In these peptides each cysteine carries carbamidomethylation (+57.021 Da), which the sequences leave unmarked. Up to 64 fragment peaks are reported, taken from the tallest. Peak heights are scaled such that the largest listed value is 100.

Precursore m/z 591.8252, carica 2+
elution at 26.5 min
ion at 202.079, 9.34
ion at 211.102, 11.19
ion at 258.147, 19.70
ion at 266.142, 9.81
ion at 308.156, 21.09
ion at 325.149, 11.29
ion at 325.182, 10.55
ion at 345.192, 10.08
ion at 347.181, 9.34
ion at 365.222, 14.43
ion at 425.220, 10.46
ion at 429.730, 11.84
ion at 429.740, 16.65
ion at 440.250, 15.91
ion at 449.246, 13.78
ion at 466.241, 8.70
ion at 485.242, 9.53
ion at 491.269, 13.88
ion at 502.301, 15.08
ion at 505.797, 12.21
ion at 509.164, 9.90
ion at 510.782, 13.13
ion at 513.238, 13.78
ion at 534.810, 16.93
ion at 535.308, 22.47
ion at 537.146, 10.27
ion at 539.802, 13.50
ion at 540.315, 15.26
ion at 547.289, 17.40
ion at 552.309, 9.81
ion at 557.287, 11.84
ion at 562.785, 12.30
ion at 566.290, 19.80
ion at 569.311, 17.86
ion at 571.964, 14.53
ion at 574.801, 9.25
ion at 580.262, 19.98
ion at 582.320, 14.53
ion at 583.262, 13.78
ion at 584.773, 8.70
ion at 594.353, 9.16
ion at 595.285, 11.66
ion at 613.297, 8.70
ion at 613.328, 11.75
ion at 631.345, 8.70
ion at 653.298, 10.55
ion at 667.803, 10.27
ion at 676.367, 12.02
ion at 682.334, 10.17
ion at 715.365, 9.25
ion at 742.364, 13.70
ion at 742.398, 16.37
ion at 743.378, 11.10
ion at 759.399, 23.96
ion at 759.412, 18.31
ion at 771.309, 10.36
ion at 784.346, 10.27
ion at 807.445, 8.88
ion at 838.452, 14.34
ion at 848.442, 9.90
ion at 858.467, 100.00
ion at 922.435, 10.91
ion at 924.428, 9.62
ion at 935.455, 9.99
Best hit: NPIVQENIQK 0.99
Chemical formula: C51H87N15O17 | Intensity explained: 32% | Bond coverage: 5 of 9 | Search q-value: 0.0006 | Species: Candidatus Lokiarchaeum | Observed mass: 1181.636 Da
Fragment matches:
y2-NH3 258.147
b3-NH3 308.156
b3 325.182
y7(2+) 429.740
y4 502.301
y9(2+) 534.810
y9(2+) isotope 535.308
b5 552.309
y5-H2O 613.328
y5 631.345
y6-NH3 742.364
y6 759.399
y7 858.467

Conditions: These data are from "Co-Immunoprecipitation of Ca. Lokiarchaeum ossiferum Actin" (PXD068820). The analysed material came from Candidatus Lokiarchaeum ossiferum. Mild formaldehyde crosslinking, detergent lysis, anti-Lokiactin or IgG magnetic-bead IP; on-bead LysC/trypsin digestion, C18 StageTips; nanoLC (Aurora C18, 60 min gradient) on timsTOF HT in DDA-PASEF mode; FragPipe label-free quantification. Sample conditions: material: formaldehyde-crosslinked cell lysate; treatment: IgG beads (control); extract: immunoprecipitation, on-bead digest. Digested with trypsin. Instrument for these spectra: timsTOF HT.